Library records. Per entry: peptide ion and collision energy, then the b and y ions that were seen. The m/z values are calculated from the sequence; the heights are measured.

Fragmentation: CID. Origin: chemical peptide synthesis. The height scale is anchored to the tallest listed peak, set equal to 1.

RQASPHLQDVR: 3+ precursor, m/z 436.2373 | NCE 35
(175.119,0.03) y1+
(195.111,0.01) y3++
(222.122,0.01) b4++
(259.140,0.01) y4++
(270.648,0.01) b5++
(274.187,0.82) y2+
(285.167,0.01) b2+
(315.682,0.01) y5++
(339.178,0.19) b6++
(356.204,0.01) b3+
(384.212,0.01) y6++
(389.214,0.03) y3+
(395.720,0.09) b7++
(443.236,0.04) b4+
(459.749,0.04) b8++
(476.254,0.01) y8++
(511.773,0.01) y9++
(517.262,1.00) b9++
(517.273,1.00) y4+
(540.289,0.02) b5+
(566.797,0.01) b10++
(575.802,0.01) y10++
(630.357,0.07) y5+
(677.348,0.05) b6+
(767.416,0.01) y6+
(790.432,0.01) b7+
(864.469,0.01) y7+
(951.501,0.01) y8+

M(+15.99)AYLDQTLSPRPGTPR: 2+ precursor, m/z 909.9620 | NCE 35
(272.172,0.01) y2+
(373.219,0.01) y3+
(382.143,0.02) b3+
(430.241,0.01) y4+
(434.243,0.01) y8++
(490.785,0.01) y9++
(495.227,0.01) b4+
(527.294,0.09) y5+
(541.309,0.02) y10++
(605.339,1.00) y11++
(610.254,0.03) b5+
(662.852,0.03) y12++
(683.395,0.03) y6+
(695.345,0.01) b12++
(719.394,0.03) y13++
(738.313,0.04) b6+
(774.380,0.02) b14++
(780.448,0.04) y7+
(800.926,0.05) y14++
(836.444,0.06) y15++
(839.360,0.02) b7+
(867.480,0.09) y8+
(952.444,0.01) b8+
(980.564,0.02) y9+
(1039.476,0.01) b9+
(1081.611,0.03) y10+
(1136.529,0.01) b10+
(1209.670,0.02) y11+
(1292.630,0.05) b11+
(1324.697,0.01) y12+
(1389.683,0.01) b12+
(1437.781,0.01) y13+
(1446.705,0.01) b13+
(1547.752,0.01) b14+
(1600.844,0.01) y14+
(1644.805,0.01) b15+
(1671.881,0.01) y15+

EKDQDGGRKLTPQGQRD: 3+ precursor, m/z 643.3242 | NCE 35
(187.090,0.01) b3++
(251.119,0.01) b4++
(258.145,0.02) b2+
(290.146,0.01) y2+
(302.146,0.01) y5++
(308.632,0.01) b5++
(337.143,0.05) b6++
(350.672,0.20) y6++
(373.172,0.07) b3+
(401.196,0.04) y7++
(418.204,0.01) y3+
(443.704,0.02) b8++
(475.226,0.08) y4+
(501.230,0.02) b4+
(507.752,0.07) b9++
(521.786,0.03) y9++
(564.294,0.10) b10++
(603.284,0.08) y5+
(614.818,0.24) b11++
(616.257,0.17) b5+
(628.347,0.15) y11++
(656.858,0.93) y12++
(663.344,0.01) b12++
(673.279,0.01) b6+
(700.337,0.56) y6+
(714.371,0.24) y13++
(727.373,0.01) b13++
(730.300,0.01) b7+
(778.400,0.69) y14++
(801.385,0.24) y7+
(819.913,0.01) b15++
(835.914,1.00) y15++
(886.401,0.01) b8+
(899.961,0.01) y16++
(914.469,0.09) y8+
(1014.496,0.01) b9+
(1042.564,0.01) y9+
(1127.580,0.01) b10+
(1228.628,0.01) b11+

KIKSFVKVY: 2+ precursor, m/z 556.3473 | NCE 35
(182.081,0.04) y1+
(229.160,0.01) b4++
(242.186,0.03) b2+
(281.150,0.06) y2+
(352.229,0.01) b6++
(370.281,0.01) b3+
(371.710,0.01) y6++
(409.245,0.04) y3+
(416.276,0.09) b7++
(435.758,0.04) y7++
(457.313,0.45) b4+
(465.810,1.00) b8++
(492.300,0.02) y8++
(508.313,0.01) y4+
(604.382,0.01) b5+
(655.381,0.01) y5+
(703.450,0.07) b6+
(742.413,0.05) y6+
(831.545,0.11) b7+
(870.508,0.07) y7+
(930.614,0.04) b8+
(983.592,0.05) y8+

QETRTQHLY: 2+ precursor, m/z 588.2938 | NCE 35
(182.081,0.01) y1+
(258.108,0.01) b2+
(258.132,0.01) b4++
(295.165,0.08) y2+
(331.169,0.01) y5++
(359.156,0.01) b3+
(372.685,0.01) b6++
(409.219,0.01) y6++
(432.224,0.20) y3+
(441.215,0.51) b7++
(459.743,0.06) y7++
(497.757,1.00) b8++
(515.257,0.02) b4+
(524.265,0.01) y8++
(560.283,0.01) y4+
(616.305,0.02) b5+
(661.330,0.01) y5+
(744.363,0.15) b6+
(817.432,0.01) y6+
(881.422,0.18) b7+
(918.479,0.06) y7+
(994.506,0.01) b8+
(1047.522,0.01) y8+

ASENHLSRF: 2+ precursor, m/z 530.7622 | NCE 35
(159.076,0.01) b2+
(166.086,0.01) y1+
(270.114,0.02) b5++
(288.119,0.01) b3+
(322.187,0.05) y2+
(326.656,0.01) b6++
(330.185,0.04) y5++
(370.172,0.02) b7++
(387.206,0.15) y6++
(402.162,0.01) b4+
(409.219,0.25) y3+
(448.223,0.39) b8++
(451.728,0.10) y7++
(495.244,0.21) y8++
(522.303,1.00) y4+
(539.221,0.05) b5+
(652.305,0.13) b6+
(659.362,0.15) y5+
(739.337,0.05) b7+
(773.405,0.09) y6+
(895.438,0.01) b8+
(902.448,0.03) y7+
(989.480,0.01) y8+